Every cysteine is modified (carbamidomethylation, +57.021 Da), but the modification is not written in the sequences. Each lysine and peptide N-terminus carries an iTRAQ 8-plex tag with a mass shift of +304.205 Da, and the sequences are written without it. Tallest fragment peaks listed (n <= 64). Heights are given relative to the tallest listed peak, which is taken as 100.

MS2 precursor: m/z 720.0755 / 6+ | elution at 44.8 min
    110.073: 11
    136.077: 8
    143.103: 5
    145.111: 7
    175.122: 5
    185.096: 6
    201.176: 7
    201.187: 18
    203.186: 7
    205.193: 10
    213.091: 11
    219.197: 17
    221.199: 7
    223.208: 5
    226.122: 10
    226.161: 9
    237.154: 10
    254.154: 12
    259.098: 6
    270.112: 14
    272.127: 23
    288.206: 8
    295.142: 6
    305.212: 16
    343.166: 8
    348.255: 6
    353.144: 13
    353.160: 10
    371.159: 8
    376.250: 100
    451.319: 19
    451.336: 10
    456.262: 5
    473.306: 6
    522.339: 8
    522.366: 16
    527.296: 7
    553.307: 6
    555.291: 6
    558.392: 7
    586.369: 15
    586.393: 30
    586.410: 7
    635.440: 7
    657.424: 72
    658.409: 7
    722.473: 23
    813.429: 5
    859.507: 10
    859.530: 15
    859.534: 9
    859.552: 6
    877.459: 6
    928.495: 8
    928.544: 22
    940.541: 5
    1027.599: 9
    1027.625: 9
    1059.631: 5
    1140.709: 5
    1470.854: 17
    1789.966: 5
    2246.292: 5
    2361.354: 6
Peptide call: APIAVGDVIPDGTLAFLDNDNKPQSVSIHSLAK
Certainty: 90%
Calculated mass: 4314.3992 Da
Mass error: +2.4 ppm
Bonds covered: 14 of 32
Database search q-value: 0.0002
Order not fixed by the main ion series: V5-D7, P10-D18, N19-K22, P23-V26, S27-I28, L31-A32
Annotation: 451.32 [y1] | 226.16 [y1++] | 635.44 [y3] | 722.47 [y4] | 859.53 [y5] | 1059.63 [y7] | 1470.85 [y11] | 2246.29 [y15] | 376.25 [b1] | 473.31 [b2] | 586.39 [b3] | 657.42 [b4] | 928.54 [b7] | 1027.60 [b8] | 1140.71 [b9] | 348.26 [a1] | 558.39 [a3] | 371.16 [int. PDGT] | 110.07 [H immonium] | 305.21 [intact tag]

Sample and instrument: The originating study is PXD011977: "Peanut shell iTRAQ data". In terms of species, the sample is from Arachis hypogaea. Sample conditions: run type: fraction series; material: shell; extract: high-pH reversed-phase peptide fraction; itraq channels: mixed treatment conditions. The protein sample was treated with trypsin for digestion. The mass spectrometer was TripleTOF 5600.